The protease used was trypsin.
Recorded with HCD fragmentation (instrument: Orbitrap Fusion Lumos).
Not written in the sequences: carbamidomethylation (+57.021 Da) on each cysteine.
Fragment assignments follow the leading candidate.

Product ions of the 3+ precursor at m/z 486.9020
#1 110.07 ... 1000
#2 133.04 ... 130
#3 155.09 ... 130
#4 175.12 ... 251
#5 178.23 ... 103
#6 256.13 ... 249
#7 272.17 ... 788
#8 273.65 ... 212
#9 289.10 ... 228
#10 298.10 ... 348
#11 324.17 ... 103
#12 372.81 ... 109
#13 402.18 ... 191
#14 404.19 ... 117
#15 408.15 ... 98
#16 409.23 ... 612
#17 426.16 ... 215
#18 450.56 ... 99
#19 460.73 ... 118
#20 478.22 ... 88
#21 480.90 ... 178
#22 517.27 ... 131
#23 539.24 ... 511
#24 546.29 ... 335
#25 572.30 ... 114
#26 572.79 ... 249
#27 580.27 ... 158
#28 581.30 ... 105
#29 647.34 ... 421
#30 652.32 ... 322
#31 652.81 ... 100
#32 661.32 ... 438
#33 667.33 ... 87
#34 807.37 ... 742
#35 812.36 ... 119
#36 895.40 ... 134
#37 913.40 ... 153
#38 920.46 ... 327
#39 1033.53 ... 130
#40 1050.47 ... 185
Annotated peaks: 110.07 H immonium; 133.04 C(cam) immonium; 175.12 y1; 272.17 y2; 273.65 y4 2+; 289.10 internal CQ; 298.10 b2; 324.17 y5 2+; 402.18 internal CQI; 404.19 y6 2+; 408.15 b3-H2O; 409.23 y3; 426.16 b3; 460.73 y7 2+; 480.90 precursor-H2O 3+; 517.27 y8 2+; 539.24 b4; 546.29 y4; 572.30 y9-H2O 2+; 572.79 y9-NH3 2+; 581.30 y9 2+; 647.34 y5; 652.32 b5; 652.81 y10-NH3 2+; 661.32 y10 2+; 807.37 y6; 812.36 b6; 895.40 b7-H2O; 913.40 b7; 920.46 y7; 1050.47 b8
Call: HCQIICTHHPR
Conf.: 0.99
Chemical formula: C60H95N23O16S2
Bond coverage: 10 of 10
Precursor neutral mass: 1457.684 Da
Order not shown by the fragments: none